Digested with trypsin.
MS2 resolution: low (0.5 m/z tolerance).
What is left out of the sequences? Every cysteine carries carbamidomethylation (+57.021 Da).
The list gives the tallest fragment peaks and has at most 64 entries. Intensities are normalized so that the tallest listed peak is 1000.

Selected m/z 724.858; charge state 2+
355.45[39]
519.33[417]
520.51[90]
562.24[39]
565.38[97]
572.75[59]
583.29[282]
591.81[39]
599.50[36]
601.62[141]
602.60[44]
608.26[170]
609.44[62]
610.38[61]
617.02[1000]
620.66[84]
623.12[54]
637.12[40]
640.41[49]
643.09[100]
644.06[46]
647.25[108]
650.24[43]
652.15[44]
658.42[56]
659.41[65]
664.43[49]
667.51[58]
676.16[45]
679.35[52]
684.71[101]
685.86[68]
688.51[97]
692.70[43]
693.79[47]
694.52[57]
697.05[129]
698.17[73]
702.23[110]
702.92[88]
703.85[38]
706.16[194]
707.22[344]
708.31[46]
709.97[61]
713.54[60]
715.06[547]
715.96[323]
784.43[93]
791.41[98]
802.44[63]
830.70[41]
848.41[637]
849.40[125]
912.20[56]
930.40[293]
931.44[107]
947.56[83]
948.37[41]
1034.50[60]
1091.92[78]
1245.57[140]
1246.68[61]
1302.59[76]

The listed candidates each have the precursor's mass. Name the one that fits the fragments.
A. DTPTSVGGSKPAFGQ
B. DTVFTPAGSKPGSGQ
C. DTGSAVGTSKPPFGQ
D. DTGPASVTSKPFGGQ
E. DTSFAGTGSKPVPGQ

DTPTSVGGSKPAFGQ (A). How many b and y ions match? 17 for A, 6 for B, 6 for C, 6 for D and 6 for E.

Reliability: 99%
Assignments: 519.33 y5 | 520.51 y5+i | 583.29 b6-18 | 617.02 y13^2 | 640.41 b7-18 | 647.25 y6 | 667.51 y14^2 | 784.43 b9-18 | 791.41 y8 | 802.44 b9 | 848.41 y9 | 849.40 y9+i | 930.40 b10 | 931.44 b10+i | 947.56 y10 | 948.37 y10+i | 1034.50 y11 | 1245.57 b13 | 1246.68 b13+i | 1302.59 b14